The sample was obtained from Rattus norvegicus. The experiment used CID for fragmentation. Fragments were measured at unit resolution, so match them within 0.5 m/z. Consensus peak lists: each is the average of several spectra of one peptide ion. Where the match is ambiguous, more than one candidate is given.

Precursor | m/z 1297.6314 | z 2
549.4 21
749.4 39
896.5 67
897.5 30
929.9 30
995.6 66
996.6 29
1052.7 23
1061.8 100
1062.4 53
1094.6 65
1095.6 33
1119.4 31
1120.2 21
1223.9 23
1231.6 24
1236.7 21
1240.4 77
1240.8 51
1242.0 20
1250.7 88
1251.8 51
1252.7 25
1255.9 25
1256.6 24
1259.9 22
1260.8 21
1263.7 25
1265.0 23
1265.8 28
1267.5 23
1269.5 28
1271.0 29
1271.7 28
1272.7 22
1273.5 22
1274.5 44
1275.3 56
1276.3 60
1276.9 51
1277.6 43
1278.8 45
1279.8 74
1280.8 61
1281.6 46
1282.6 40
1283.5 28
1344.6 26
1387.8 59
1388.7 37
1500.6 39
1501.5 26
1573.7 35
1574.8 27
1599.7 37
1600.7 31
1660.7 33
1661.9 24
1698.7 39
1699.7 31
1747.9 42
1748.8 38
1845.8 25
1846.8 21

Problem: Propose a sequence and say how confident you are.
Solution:
1. DIEDFVQSSGEHGVVVFSLGSMVR (99%)

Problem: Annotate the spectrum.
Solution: y5 (549.4), y7 (749.4), y8 (896.5), y8 iso1 (897.5), y9 (995.6), y9 iso1 (996.6), y20^2 (1061.8), y10 (1094.6), y10 iso1 (1095.6), y21^2 (1119.4), y23^2 (1240.4), y12 (1250.7), y12 iso1 (1251.8), b12 (1344.6), y13 (1387.8), y13 iso1 (1388.7), b14 (1500.6), b14 iso1 (1501.5), y15 (1573.7), y15 iso1 (1574.8), b15 (1599.7), b15 iso1 (1600.7), y16 (1660.7), b16 (1698.7), b16 iso1 (1699.7), y17 (1747.9), y17 iso1 (1748.8), b17 (1845.8), b17 iso1 (1846.8)

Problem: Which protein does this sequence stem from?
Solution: UDP-glucuronosyltransferase 2B15 (Ugt2b15, P36511), residues 292 to 315.

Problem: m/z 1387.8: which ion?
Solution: The ion observed at m/z 1387.8 is y13. It represents the last 13 residues (HGVVVFSLGSMVR), charge 1+.

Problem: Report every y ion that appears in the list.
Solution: y5, y7, y8, y9, y10, y12, y13, y15, y16, y17, y20, y21 and y23.

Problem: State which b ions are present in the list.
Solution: b12, b14, b15, b16 and b17.